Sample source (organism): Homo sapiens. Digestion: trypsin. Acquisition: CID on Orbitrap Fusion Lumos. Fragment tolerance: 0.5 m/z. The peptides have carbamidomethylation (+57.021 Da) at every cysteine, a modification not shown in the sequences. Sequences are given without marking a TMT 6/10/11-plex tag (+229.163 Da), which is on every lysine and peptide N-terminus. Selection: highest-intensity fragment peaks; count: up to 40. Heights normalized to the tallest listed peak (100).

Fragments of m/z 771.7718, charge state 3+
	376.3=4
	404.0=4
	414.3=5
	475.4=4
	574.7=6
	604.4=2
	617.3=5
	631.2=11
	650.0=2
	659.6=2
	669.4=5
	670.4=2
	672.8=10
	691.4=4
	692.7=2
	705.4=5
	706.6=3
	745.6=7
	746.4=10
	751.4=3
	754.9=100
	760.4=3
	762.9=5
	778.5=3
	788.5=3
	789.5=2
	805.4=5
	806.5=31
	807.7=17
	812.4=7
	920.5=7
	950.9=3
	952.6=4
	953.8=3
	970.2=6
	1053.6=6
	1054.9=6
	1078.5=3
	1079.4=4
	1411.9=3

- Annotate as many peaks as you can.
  {"y1": 376.3, "y2": 475.4, "y3": 604.4, "y4": 691.4, "y5": 805.4, "y6": 952.6, "y7": 1053.6, "b2": 414.3, "b5": 669.4, "b6": 806.5, "b10^2": 631.2, "a6": 778.5, "b11-H2O^2 or b11-NH3^2": 672.8, "b12^2 or y11^2": 754.9, "b5 M+1": 670.4, "b6 M+1": 807.7}

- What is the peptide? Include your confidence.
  {"LAPGTHPPFITFNSEVK": 0.99}

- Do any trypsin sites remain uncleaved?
  None.

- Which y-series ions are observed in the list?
  y1, y2, y3, y4, y5, y6 and y7.